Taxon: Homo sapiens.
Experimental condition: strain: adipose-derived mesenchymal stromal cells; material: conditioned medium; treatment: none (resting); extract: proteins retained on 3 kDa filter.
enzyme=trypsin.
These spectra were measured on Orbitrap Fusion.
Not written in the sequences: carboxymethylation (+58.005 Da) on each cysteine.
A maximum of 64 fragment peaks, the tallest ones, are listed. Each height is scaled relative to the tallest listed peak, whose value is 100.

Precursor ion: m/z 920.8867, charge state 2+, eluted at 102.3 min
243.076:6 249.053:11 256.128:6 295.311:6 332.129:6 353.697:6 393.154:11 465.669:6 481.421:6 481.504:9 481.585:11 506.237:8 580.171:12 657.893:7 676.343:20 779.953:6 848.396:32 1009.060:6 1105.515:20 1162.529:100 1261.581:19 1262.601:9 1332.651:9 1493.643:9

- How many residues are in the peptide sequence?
  Number of residues: 17.

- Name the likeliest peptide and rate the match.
  SCVCAVGWAGN(deam)GILCGR [0.98]

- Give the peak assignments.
  1162.529	y11
848.396	y8
676.343	y6
1105.515	y10
1261.581	y12
580.171	b5
393.154	y3
249.053	b2
1493.643	y14
1332.651	y13
506.237	y4
332.129	VCA internal

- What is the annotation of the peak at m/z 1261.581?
  The ion y12 accounts for m/z 1261.581: the last 12 residues (VGWAGNGILCGR), charge 1+.

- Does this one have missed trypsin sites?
  Missed cleavages: none.

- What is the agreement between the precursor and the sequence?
  Calculated m/z: 920.8868; error: -0.1 ppm.